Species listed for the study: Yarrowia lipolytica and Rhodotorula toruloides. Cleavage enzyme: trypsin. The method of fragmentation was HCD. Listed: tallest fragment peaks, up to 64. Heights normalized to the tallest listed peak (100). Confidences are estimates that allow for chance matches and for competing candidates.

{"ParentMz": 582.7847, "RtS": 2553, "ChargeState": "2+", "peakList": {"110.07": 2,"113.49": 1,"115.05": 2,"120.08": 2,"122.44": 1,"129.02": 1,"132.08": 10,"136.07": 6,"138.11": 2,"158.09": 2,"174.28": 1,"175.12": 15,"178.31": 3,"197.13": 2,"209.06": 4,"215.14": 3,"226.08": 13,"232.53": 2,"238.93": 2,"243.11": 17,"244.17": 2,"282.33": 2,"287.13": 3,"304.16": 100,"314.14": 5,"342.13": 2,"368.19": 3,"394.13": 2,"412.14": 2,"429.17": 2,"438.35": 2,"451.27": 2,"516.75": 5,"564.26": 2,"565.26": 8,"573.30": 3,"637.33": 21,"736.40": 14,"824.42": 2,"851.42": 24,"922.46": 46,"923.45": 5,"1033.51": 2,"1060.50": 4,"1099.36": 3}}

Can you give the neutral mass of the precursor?
It comes to 1163.555 Da, via (m/z − 1.00728) × 2.

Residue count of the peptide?
Number of residues: 10.

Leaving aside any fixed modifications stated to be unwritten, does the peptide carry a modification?
Nope.

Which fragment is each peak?
136.07 → immonium Y
158.09 → y(1)-NH3
175.12 → y(1)
226.08 → b(2)-NH3
243.11 → b(2)
314.14 → b(3)
412.14 → b(4)-NH3
429.17 → b(4)
451.27 → y(3)
516.75 → y(9)-H2O(2+)
637.33 → y(5)
736.40 → y(6)
851.42 → y(7)
922.46 → y(8)

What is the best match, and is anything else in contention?
NQADVGEYLR
Probability correct: 99%
Alternatives: none close

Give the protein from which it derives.
60S ribosome subunit biogenesis protein NIP7 (RHTO0S_05e10902g, A0A061ATT5, Rhodotorula toruloides), residues 165 to 174; number of other genes with the same peptide: 1.

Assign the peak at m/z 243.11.
m/z 243.11 represents b(2), namely the first 2 residues (NQ), charge 1+.